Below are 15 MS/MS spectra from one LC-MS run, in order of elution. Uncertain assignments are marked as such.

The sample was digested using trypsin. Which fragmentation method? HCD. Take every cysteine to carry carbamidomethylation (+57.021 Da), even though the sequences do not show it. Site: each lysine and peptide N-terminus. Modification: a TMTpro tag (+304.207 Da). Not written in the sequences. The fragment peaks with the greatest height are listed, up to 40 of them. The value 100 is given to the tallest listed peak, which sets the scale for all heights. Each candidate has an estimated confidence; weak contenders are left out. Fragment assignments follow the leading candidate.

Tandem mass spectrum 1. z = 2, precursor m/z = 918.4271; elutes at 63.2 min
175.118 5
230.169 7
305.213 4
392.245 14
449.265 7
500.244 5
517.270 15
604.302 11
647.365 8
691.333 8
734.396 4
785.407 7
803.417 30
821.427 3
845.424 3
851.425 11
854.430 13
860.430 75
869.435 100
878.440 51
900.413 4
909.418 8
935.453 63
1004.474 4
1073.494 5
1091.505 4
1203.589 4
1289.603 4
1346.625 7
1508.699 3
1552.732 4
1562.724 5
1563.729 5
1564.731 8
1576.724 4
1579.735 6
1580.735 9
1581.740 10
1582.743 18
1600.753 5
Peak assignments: nothing assigned
Ranking: no reliable match
Neutral mass: 1834.840 Da

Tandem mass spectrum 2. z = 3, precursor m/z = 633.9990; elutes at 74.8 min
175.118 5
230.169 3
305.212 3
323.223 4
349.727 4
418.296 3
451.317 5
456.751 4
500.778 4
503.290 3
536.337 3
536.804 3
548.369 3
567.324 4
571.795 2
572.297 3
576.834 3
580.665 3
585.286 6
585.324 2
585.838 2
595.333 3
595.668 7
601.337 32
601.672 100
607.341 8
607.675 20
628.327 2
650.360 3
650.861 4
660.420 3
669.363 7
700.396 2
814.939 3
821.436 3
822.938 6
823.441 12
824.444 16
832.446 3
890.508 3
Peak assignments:
ion	m/z
y1 +R	175.118
y5	503.290
b1 +L	418.296
b3 +LE	660.420
b5 +TE	890.508
b7++ +SR	567.324
y7-H3PO4	669.363
y9-H3PO4++	456.751
y11-H3PO4++	571.795
b8-NH3++	607.341
b9-H3PO4++	650.360
prec-H3PO4+++	601.337
cleaved tag	305.212
y11-H3PO4++ iso1	572.297
b9-H3PO4++ iso1	650.861
Ranking:
1. LLETESRPS[Phospho]VAASR	fairly confident
Mods: phosphorylation on S9 | Neutral mass: 1898.975 Da | Order not fixed by the main ion series: L2-E3, T4-E5, S6-R7, P8-S9, V10-S13

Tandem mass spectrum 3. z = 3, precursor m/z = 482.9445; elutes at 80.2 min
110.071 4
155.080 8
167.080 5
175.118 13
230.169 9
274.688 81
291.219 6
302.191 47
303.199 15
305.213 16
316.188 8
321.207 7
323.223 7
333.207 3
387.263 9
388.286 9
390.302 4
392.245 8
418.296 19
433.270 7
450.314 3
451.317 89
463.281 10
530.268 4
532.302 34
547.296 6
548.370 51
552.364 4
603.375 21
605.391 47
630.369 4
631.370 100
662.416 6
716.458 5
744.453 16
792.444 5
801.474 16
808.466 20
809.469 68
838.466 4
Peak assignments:
ion	m/z
y1 +K	451.317
y2 +P	548.370
y2++	274.688
y3 +G	605.391
y3++	303.199
b1 +S	392.245
b2 +A	463.281
b3-H3PO4	532.302
b4-H3PO4	631.370
b5-H3PO4	744.453
b6-H3PO4	801.474
int GP	155.080
cleaved tag	305.213
Ranking:
1. SAS[Phospho]VLGPK	confident
Mods: phosphorylation on S3 | Neutral mass: 1445.812 Da | Order not fixed by the main ion series: S3-L5

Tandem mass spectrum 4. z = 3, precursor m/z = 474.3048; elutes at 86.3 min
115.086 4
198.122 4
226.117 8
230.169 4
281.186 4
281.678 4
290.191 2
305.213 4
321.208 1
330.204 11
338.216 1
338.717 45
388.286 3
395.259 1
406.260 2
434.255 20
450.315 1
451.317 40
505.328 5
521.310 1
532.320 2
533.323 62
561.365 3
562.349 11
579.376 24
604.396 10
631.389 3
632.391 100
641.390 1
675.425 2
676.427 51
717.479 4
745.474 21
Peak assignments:
ion	m/z
y1 +K	451.317
y2 +Q	579.376
y2++	290.191
y3 +P	676.427
y3++	338.717
y4++ +I	395.259
b1 +E	434.255
b2 +V	533.323
b3 +V	632.391
b4 +I	745.474
y2-H2O	561.365
y2-NH3	562.349
y2-NH3++	281.678
y3-NH3++	330.204
a1	406.260
a2	505.328
a3	604.396
a4	717.479
int PQ-CO	198.122
int PQ	226.117
cleaved tag	305.213
Ranking:
1. EVVIPQK	confident
Mods: only the fixed ones | Neutral mass: 1419.893 Da | Specificity: one end was not made by the enzyme | Order not fixed by the main ion series: none

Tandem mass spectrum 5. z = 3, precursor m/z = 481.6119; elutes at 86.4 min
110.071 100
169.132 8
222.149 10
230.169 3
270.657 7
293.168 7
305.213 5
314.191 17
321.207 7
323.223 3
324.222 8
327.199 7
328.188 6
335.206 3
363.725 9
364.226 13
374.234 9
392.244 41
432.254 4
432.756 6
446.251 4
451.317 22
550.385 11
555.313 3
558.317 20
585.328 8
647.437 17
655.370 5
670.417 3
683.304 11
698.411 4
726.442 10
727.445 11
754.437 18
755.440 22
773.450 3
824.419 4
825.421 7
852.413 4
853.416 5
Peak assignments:
ion	m/z
y1 +K	451.317
y2 +V	550.385
y3 +P	647.437
y3++	324.222
b3 +S[Phospho]PN	683.304
b3-H3PO4	585.328
b4-H3PO4	698.411
cleaved tag	305.213
Ranking:
1. S[Phospho]PNLPVK	doubtful
Neutral mass: 1441.814 Da

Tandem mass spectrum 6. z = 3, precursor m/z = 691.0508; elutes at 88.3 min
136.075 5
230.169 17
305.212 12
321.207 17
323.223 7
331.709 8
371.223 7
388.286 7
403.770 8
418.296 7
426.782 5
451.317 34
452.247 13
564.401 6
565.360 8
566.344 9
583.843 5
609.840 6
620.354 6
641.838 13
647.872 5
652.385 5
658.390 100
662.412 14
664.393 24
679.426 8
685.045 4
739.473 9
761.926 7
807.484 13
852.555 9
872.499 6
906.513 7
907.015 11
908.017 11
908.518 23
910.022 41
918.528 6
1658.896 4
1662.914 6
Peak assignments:
ion	m/z
y1 +K	451.317
y2 +D	566.344
y3 +L	679.426
y5 +GA	807.484
y3-NH3	662.412
y3-NH3++	331.709
b2-H3PO4++	403.770
b5-H3PO4++	583.843
b7-H3PO4++	647.872
b9-H3PO4++	761.926
prec-H3PO4+++	658.390
prec-H2O+++	685.045
cleaved tag	305.212
Ranking:
1. KS[Phospho]CSLGALDK	fairly confident
2. KSCS[Phospho]LGALDK	doubtful
Localization is not certain.
Mods: phosphorylation on S2 | Neutral mass: 2070.131 Da | Order not fixed by the main ion series: K1-L5, G6-A7

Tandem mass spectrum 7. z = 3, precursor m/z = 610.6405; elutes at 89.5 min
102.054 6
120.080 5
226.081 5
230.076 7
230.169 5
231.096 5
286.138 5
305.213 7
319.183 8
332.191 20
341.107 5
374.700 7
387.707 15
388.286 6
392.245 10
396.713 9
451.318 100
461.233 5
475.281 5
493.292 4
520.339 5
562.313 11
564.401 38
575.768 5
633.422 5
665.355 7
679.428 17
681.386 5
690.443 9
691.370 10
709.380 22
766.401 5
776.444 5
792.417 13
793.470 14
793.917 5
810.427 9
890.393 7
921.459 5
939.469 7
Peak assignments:
ion	m/z
y1 +K	451.318
y2 +L	564.401
y3 +D	679.428
y4 +N	793.470
b1 +S	392.245
b2 +T	493.292
y4-NH3	776.444
b2-H2O	475.281
b3-H3PO4	562.313
b4-H3PO4	709.380
b5-H3PO4	810.427
b5-H2O	890.393
b6-H3PO4	939.469
int ND	230.076
int TE	231.096
immonium E	102.054
immonium F	120.080
cleaved tag	305.213
Ranking:
1. STS[Phospho]FTENDLK	fairly confident
Mods: phosphorylation on S3 | Neutral mass: 1828.900 Da | Order not fixed by the main ion series: S3-E6

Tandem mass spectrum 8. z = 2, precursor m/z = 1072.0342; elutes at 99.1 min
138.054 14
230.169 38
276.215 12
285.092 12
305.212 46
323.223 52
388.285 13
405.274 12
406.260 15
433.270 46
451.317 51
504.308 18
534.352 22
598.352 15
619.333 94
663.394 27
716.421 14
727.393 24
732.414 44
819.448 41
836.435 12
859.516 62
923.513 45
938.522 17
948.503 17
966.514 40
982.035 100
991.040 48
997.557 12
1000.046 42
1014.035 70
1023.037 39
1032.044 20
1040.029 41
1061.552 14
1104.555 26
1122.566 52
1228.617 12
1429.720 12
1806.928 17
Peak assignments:
ion	m/z
y1 +K	451.317
y2 +M[Oxidation]	598.352
y3 +E	727.393
y5 +PV	923.513
b1 +Q	433.270
b2 +A	504.308
b3 +D	619.333
b4 +L	732.414
b5 +S	819.448
b6 +F	966.514
y2-CH4SO	534.352
y3-CH4SO	663.394
y5-CH4SO	859.516
b6-H2O	948.503
b8-H3PO4	1122.566
a1	405.274
a6	938.522
prec-H3PO4++	1023.037
prec-CH4SO++	1040.029
cleaved tag	305.212
Ranking:
1. QADLSFSS[Phospho]PVEM[Oxidation]K	fairly confident
2. QADLSFS[Phospho]SPVEM[Oxidation]K	doubtful
Localization is not certain.
Mods: phosphorylation on S8 and oxidation on M12 | Neutral mass: 2142.054 Da | Order not fixed by the main ion series: S7-S8, P9-V10

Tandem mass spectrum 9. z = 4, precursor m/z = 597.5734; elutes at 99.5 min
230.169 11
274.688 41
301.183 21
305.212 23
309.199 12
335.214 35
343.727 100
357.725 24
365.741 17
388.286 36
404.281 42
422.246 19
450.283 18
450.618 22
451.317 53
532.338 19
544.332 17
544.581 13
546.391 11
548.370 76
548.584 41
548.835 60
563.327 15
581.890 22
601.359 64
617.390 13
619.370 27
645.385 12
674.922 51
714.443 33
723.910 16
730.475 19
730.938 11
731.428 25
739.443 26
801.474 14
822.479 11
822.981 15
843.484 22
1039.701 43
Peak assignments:
ion	m/z
y1 +K	451.317
y2 +P	548.370
y2++	274.688
y7++	723.910
b1 +V	404.281
b2 +Q	532.338
y3-H3PO4	617.390
y3-H3PO4++	309.199
y4-H3PO4	730.475
y4-H3PO4++	365.741
y5-H3PO4++	581.890
y7-H3PO4++	674.922
y8-H3PO4++	739.443
b3-H3PO4	601.359
b4-H3PO4	714.443
b5-H3PO4	843.484
b8-H3PO4++	731.428
int KL	546.391
int GEK	619.370
cleaved tag	305.212
Ranking:
1. VQS[Phospho]LEGEKLS[Phospho]PK	confident
Mods: phosphorylation on S3 and phosphorylation on S10 | Neutral mass: 2386.264 Da | Order not fixed by the main ion series: S3-E5, G6-S10

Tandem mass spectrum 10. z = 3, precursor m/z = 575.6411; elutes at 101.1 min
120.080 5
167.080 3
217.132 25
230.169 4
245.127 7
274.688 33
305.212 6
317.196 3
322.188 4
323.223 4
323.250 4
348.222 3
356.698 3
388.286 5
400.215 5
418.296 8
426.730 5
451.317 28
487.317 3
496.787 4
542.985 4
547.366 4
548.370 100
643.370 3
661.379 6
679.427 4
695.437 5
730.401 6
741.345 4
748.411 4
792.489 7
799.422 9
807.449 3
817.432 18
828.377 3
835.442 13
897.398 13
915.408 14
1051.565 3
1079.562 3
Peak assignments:
ion	m/z
y1 +K	451.317
y2 +P	548.370
y2++	274.688
y3 +F	695.437
y3++	348.222
y4 +P	792.489
b1 +I	418.296
b2-H3PO4	487.317
b4-H3PO4	661.379
b4-H2O	741.345
b5-H3PO4	748.411
b5-H2O	828.377
b6-H3PO4	835.442
b6-H2O	915.408
b8-H3PO4	1079.562
prec-H3PO4+++	542.985
int PF-CO	217.132
int PF	245.127
immonium F	120.080
cleaved tag	305.212
Ranking:
1. IS[Phospho]SSSSPFPK	leaning
2. ISS[Phospho]SSSPFPK	doubtful
3. ISSS[Phospho]SSPFPK	doubtful
Localization is not certain.
Neutral mass: 1723.901 Da

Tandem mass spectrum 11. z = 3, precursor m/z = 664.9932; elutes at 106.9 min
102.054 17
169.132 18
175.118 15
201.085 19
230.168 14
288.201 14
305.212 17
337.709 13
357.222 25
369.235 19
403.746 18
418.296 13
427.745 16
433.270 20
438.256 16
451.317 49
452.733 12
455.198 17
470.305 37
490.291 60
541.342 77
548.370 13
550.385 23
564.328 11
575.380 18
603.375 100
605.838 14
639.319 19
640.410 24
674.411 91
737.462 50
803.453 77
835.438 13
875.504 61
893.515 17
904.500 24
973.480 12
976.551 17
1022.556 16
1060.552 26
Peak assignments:
ion	m/z
y1 +R	175.118
y2 +L	288.201
y3 +S[Phospho]	455.198
y5 +AI	639.319
y7 +PV	835.438
b1 +Q	433.270
b2 +G	490.291
b3 +L	603.375
b4 +A	674.411
b5 +E	803.453
b6 +T	904.500
y3-H3PO4	357.222
y4-H3PO4	470.305
y5-H3PO4	541.342
y6-H3PO4	640.410
y7-H3PO4	737.462
y7-H3PO4++	369.235
y8-H3PO4++	452.733
b8-H3PO4	1060.552
a3	575.380
int AE	201.085
immonium E	102.054
cleaved tag	305.212
Ranking:
1. QGLAETSS[Phospho]PVAIS[Phospho]LR	fairly confident
Mods: phosphorylation on S8 and phosphorylation on S13 | Neutral mass: 1991.958 Da | Order not fixed by the main ion series: S7-S8, P9-V10, A11-I12

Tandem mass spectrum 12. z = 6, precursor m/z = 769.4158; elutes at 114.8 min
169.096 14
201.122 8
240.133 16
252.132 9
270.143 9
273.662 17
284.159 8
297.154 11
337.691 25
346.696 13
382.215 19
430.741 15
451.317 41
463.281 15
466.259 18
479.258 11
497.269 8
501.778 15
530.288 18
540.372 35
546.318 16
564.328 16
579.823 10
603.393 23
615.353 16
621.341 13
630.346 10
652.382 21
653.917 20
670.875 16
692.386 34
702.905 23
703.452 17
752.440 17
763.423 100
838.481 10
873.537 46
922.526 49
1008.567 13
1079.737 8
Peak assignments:
ion	m/z
y1 +K	451.317
y4 +PVK	1079.737
y4++	540.372
y6++ +GS[Phospho]	652.382
y7++ +T	702.905
y8++ +V	752.440
y10++ +TA	838.481
y12++ +PA	922.526
y12+++	615.353
y14++ +TA	1008.567
b2 +SA	463.281
b3 +T	564.328
b4 +Q	692.386
b5 +A	763.423
y6-H3PO4++	603.393
y7-H3PO4++	653.917
y8-H3PO4++	703.452
y12-H3PO4++	873.537
b3-H2O	546.318
int AP	169.096
int VT	201.122
int APA	240.133
int TAP-H2O	252.132
int TAP	270.143
int QAP	297.154
int PAAGVT	497.269
Ranking:
1. SATQAPAAGVTVAAATTSTM[Oxidation]STVTVTAPATAVTGS[Phospho]PVKK	fairly confident
Mods: oxidation on M20 and phosphorylation on S35 | Neutral mass: 4610.451 Da | Order not fixed by the main ion series: S1-A2, P6-V25, T26-A27, P28-A29, T30-A31, G34-S35, P36-K38

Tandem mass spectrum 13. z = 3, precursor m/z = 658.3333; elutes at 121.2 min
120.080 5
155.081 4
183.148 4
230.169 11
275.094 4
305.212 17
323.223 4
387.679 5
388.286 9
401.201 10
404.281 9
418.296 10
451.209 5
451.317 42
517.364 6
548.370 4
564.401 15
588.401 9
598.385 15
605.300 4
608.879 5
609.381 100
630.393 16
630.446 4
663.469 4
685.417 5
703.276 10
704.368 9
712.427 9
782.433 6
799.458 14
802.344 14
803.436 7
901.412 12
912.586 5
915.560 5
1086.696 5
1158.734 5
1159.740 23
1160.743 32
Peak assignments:
ion	m/z
y1 +K	451.317
y2 +F	598.385
y3 +N	712.427
y4 +S	799.458
b3 +S[Phospho]AC	703.276
b4 +V	802.344
b5 +V	901.412
y4-NH3	782.433
b3-H3PO4	605.300
b4-H3PO4	704.368
b5-H3PO4	803.436
immonium F	120.080
cleaved tag	305.212
Ranking:
1. S[Phospho]ACVVCLSNFK	fairly confident
Mods: phosphorylation on S1 | Neutral mass: 1971.978 Da | Order not fixed by the main ion series: S1-C3, C6-L7

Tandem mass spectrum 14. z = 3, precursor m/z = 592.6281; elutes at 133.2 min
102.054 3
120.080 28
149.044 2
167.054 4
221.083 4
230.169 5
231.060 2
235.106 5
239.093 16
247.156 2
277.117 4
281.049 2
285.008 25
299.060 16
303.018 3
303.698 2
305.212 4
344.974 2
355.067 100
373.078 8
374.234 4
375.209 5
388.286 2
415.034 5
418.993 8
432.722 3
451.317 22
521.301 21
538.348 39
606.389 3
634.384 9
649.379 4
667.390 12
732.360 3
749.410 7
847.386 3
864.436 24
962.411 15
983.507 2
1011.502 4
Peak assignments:
ion	m/z
y1 +K	451.317
y2 +S	538.348
y3 +E	667.390
b3 +S[Phospho]FL	732.360
b4 +D	847.386
b5 +D	962.411
y3-H2O	649.379
b2-H3PO4	521.301
b3-H3PO4	634.384
b4-H3PO4	749.410
b5-H3PO4	864.436
b6-H3PO4	1011.502
int DD	231.060
int FE	277.117
immonium E	102.054
immonium F	120.080
cleaved tag	305.212
Ranking:
1. S[Phospho]FLDDFESK	confident
Mods: phosphorylation on S1 | Neutral mass: 1774.862 Da | Order not fixed by the main ion series: S1-L3

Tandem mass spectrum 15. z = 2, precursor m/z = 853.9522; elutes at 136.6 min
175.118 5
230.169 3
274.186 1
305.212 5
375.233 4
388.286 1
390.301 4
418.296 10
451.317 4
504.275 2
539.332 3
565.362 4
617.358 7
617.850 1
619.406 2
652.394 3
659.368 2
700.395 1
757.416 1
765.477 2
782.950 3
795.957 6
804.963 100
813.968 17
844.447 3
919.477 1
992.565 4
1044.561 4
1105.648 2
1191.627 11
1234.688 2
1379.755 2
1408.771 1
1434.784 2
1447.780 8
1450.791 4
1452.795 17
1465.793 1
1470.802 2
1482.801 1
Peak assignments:
ion	m/z
y1 +R	175.118
y2 +V	274.186
y3 +T	375.233
y4 +E	504.275
y5 +L	617.358
b1 +I	418.296
b2 +F	565.362
b3 +S	652.394
b4 +L	765.477
y6-H3PO4	700.395
y7-H3PO4	757.416
y8-H3PO4	844.447
y10-H3PO4	1044.561
y11-H3PO4	1191.627
b7-H3PO4	992.565
b8-H3PO4	1105.648
b9-H3PO4	1234.688
a1	390.301
prec-H3PO4++	804.963
cleaved tag	305.212
Ranking:
1. IFSLSGT[Phospho]LETVR	fairly confident
2. IFSLS[Phospho]GTLETVR	doubtful
Localization is not certain.
Mods: phosphorylation on T7 | Neutral mass: 1705.890 Da | Order not fixed by the main ion series: S5-T7